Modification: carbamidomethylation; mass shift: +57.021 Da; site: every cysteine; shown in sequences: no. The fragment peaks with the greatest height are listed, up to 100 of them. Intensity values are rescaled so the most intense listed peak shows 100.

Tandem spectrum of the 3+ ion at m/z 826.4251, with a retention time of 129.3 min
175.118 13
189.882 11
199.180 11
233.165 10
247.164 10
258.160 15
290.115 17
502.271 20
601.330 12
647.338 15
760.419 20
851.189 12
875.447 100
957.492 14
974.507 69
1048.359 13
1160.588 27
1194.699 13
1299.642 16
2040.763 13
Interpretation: TGMVLVGGEITTSAWVDIEEITR
Estimated confidence: 90%
Alternative assignments: none
Mods: none
Formula: C108H177N27O37S
Explained intensity: 79%
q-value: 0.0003
Protein: S-adenosylmethionine synthase (metK, P0A819)
Species: Escherichia coli
Neutral mass: 2476.253 Da
Residues whose order the peaks leave open: T1-M3, V4-L5, G7-I10, T11-A14, E19-T22
Peak identities:
mz,ion
175.12,y1
258.16,y2-H2O
290.12,b3
502.27,b5
601.33,b6
647.34,y5
760.42,y6
875.45,y7
957.49,b10
974.51,y8
1160.59,y9
1299.64,b14-H2O

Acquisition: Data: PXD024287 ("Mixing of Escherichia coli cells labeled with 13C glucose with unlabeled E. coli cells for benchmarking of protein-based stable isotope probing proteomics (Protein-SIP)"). Derived from Escherichia coli. Sample details: strain: K-12; material: cell pellet; medium: M9 minimal medium with glucose. The proteins had been digested by trypsin. The mass spectrometer used was Q Exactive Plus, with HCD as the fragmentation method.